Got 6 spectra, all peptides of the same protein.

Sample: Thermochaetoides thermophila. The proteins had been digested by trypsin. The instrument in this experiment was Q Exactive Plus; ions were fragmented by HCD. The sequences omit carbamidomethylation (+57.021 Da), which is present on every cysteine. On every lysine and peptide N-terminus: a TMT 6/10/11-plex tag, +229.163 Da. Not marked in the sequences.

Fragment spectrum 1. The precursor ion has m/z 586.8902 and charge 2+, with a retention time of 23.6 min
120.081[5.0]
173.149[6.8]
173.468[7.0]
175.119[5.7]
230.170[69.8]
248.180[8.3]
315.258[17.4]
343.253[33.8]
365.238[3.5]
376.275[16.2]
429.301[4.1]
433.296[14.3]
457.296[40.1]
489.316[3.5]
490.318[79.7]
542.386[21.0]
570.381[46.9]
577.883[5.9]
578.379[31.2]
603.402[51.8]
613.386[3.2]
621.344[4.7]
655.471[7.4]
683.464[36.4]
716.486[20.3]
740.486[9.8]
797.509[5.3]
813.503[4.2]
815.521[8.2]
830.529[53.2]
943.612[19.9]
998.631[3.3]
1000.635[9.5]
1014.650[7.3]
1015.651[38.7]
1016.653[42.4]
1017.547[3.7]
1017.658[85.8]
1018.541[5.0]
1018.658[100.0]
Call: LNLIGGK (prob. 0.99)
Peak identities: y1 376.275, y2 433.296, y3 490.318, y4 603.402, y5 716.486, y6 830.529, b1 343.253, b2 457.296, b3 570.381, b4 683.464, b5 740.486, b6 797.509, y6-NH3 813.503, a1 315.258, a2 429.301, a3 542.386, a4 655.471, p-H2O++ 577.883, p-NH3++ 578.379, whole tag 230.170

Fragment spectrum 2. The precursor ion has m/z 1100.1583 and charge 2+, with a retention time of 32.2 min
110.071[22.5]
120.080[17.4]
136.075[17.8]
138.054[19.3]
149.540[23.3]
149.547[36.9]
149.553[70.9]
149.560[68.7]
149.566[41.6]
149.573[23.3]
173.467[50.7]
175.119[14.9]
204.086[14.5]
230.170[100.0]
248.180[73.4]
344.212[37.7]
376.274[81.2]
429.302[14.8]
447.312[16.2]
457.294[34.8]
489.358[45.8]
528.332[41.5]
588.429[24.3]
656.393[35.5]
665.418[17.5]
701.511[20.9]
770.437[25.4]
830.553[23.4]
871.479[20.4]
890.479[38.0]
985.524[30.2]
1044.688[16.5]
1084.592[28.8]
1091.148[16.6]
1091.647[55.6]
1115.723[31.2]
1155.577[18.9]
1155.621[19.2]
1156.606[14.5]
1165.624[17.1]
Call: NIAQNTNVATIELVLK (prob. 0.99)
Peak identities: y1 376.274, y2 489.358, y3 588.429, y4 701.511, y5 830.553, y7 1044.688, y8 1115.723, b1 344.212, b2 457.294, b3 528.332, b4 656.393, b5 770.437, b6 871.479, b7 985.524, b8 1084.592, b9 1155.621, a2 429.302, p-H2O++ 1091.148, p-NH3++ 1091.647, whole tag 230.170

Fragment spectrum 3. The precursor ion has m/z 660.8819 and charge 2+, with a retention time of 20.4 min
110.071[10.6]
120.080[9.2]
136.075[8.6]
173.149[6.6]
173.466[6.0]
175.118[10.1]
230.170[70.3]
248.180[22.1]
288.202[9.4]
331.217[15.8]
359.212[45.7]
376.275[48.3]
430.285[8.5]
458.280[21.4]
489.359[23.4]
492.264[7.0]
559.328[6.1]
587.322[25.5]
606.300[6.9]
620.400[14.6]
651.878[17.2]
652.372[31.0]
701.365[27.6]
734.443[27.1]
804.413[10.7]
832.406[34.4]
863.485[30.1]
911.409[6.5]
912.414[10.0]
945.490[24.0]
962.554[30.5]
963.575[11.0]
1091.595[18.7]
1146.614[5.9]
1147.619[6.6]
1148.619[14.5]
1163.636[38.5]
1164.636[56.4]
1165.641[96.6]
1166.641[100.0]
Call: EVENMLK (prob. 0.99)
Peak identities: y1 376.275, y2 489.359, y3 620.400, y4 734.443, y5 863.485, y6 962.554, b1 359.212, b2 458.280, b3 587.322, b4 701.365, b5 832.406, b6 945.490, a1 331.217, a2 430.285, a3 559.328, a5 804.413, p-H2O++ 651.878, p-NH3++ 652.372, whole tag 230.170

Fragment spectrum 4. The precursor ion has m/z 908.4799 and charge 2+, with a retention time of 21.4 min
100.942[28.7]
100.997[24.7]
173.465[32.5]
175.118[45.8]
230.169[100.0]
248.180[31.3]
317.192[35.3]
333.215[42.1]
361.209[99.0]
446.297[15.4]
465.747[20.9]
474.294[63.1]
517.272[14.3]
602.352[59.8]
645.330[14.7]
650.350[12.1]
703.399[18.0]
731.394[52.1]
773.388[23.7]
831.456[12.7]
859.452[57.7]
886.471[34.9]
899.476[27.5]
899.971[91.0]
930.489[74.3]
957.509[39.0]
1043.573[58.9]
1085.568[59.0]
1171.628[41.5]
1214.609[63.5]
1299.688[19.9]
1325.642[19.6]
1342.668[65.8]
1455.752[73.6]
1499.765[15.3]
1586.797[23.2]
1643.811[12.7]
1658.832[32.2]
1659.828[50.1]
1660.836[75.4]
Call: MLQEQALQQAEAAR (prob. 0.99)
Peak identities: y1 175.118, y3 317.192, y5 517.272, y6 645.330, y7 773.388, y8 886.471, y9 957.509, y10 1085.568, y11 1214.609, y12 1342.668, y13 1455.752, b1 361.209, b2 474.294, b3 602.352, b4 731.394, b5 859.452, b6 930.489, b7 1043.573, b8 1171.628, b9 1299.688, b11 1499.765, y12-NH3 1325.642, a1 333.215, a2 446.297, a4 703.399, a5 831.456, p-H2O++ 899.476, p-NH3++ 899.971, whole tag 230.169

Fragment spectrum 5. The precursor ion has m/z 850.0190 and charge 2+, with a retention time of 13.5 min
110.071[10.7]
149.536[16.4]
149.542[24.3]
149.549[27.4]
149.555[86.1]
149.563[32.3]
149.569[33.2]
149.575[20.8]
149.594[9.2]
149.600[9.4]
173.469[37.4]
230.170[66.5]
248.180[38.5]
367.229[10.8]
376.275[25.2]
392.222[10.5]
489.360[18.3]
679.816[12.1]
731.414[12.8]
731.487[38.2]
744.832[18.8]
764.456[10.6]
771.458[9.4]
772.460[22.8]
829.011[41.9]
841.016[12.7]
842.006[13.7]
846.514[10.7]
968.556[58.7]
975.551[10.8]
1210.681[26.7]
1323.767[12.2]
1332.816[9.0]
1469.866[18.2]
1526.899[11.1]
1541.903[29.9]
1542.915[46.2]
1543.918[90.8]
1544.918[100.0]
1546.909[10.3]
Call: HKEDLELK (prob. 0.99)
Peak identities: y1 376.275, y2 489.360, y4 731.487, y5 846.514, y6 975.551, y7 1332.816, b1 367.229, b4 968.556, b6 1210.681, b7 1323.767, p-H2O++ 841.016, immonium H 110.071, whole tag 230.170

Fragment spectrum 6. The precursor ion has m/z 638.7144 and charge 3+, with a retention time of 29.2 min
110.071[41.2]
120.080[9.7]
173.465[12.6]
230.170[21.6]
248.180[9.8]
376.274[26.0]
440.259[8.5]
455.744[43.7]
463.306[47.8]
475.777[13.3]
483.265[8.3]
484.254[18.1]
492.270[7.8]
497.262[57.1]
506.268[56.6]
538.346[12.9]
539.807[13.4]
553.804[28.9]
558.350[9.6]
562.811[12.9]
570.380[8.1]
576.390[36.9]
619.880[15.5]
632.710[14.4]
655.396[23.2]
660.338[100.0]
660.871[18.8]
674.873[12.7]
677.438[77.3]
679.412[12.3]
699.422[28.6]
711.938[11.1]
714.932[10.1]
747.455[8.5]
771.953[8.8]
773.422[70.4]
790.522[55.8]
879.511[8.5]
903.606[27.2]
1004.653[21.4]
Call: SVEDIHTLLTLSK (prob. 0.99)
Peak identities: y1 376.274, y2 463.306, y3 576.390, y4 677.438, y5 790.522, y6 903.606, y7 1004.653, b4 660.338, b5 773.422, b6++ 455.744, b7++ 506.268, b8++ 562.811, b7-H2O++ 497.262, b8-H2O++ 553.804, b10-H2O++ 660.871, p-H2O+++ 632.710, immonium H 110.071, whole tag 230.170

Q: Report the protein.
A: Eukaryotic translation initiation factor 3 subunit A (TIF32, G0SHB1, Chaetomium thermophilum).

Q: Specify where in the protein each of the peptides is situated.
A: NIAQNTNVATIELVLK (78-93), SVEDIHTLLTLSK (259-271), MLQEQALQQAEAAR (630-643), EVENMLK (667-673), HKEDLELK (764-771), LNLIGGK (925-931).

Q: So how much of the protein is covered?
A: Coverage = 65/1086 residues = 6%.